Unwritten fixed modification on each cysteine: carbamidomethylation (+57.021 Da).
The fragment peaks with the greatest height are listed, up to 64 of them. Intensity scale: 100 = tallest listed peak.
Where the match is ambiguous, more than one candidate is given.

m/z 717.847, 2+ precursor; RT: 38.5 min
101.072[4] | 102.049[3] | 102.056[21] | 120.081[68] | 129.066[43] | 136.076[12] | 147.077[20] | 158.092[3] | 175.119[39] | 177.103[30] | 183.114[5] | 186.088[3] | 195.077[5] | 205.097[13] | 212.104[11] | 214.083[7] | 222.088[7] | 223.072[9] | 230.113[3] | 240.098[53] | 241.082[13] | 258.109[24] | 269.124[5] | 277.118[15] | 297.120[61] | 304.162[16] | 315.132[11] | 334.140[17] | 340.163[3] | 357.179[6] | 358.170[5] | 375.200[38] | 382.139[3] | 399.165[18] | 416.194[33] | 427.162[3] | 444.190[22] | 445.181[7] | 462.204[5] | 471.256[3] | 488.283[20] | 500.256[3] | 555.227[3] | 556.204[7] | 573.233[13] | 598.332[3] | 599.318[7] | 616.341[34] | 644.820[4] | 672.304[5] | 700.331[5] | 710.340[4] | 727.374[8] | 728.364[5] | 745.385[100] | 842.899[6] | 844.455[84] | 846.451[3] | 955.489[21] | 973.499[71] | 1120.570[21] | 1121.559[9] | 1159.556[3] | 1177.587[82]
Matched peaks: 101.072 immonium Q; 102.056 a1; 120.081 immonium F; 158.092 y1-NH3; 175.119 y1; 177.103 internal-GF-CO; 186.088 internal-QG; 205.097 internal-GF; 230.113 a2; 240.098 b2-H2O; 241.082 b2-NH3; 258.109 b2; 277.118 internal-FE; 297.120 b3-H2O; 304.162 y2; 315.132 b3; 334.140 internal-GFE; 357.179 internal-VEQ; 358.170 y3-NH3; 375.200 y3; 444.190 b4-H2O; 462.204 b4; 471.256 y4-NH3; 488.283 y4; 573.233 b5-H2O; 598.332 y5-H2O; 599.318 y5-NH3; 616.341 y5; 644.820 y11-NH3^2+; 672.304 b6-H2O; 727.374 y6-H2O; 728.364 y6-NH3; 745.385 y6; 844.455 y7; 955.489 y8-H2O; 973.499 y8; 1120.570 y9; 1177.587 y10
Rank 1: EQGFEVEQIAER, probability 99%
Modified residues: none | Molecular formula: C61H95N17O23 | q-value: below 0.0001 | Precursor neutral mass: 1433.679 Da

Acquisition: Sample source (organism): Fusarium graminearum. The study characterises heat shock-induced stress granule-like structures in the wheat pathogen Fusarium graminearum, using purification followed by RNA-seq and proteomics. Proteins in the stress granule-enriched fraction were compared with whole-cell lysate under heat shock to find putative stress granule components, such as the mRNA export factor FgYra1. Conditions of this sample: extract: stress granule-enriched fraction. The enzyme used for digestion was trypsin. Measurements were performed with Q Exactive as the instrument.